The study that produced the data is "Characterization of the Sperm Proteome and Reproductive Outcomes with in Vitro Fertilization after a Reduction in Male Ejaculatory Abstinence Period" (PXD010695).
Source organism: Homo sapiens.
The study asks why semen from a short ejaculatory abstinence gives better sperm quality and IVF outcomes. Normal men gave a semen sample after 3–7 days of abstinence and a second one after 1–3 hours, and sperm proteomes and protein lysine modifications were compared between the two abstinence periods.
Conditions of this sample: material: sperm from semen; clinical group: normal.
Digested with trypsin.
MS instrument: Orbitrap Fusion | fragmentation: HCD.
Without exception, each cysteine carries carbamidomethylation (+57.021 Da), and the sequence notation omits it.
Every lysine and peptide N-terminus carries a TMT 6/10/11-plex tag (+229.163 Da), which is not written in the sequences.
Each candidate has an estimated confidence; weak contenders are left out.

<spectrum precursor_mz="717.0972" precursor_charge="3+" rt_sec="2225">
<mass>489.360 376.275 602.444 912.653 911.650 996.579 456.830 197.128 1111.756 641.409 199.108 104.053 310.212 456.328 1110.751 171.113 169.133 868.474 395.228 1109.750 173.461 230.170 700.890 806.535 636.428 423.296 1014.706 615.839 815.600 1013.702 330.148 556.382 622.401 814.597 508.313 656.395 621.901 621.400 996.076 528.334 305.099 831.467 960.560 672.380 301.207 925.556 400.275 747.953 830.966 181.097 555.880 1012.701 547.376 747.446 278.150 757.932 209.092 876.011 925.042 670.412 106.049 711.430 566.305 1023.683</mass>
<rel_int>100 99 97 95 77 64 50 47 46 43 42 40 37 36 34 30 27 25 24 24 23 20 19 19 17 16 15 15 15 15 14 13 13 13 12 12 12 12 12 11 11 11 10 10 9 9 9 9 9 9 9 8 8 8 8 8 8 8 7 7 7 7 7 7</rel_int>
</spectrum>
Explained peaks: no ion series assigned
Interpretation: unidentified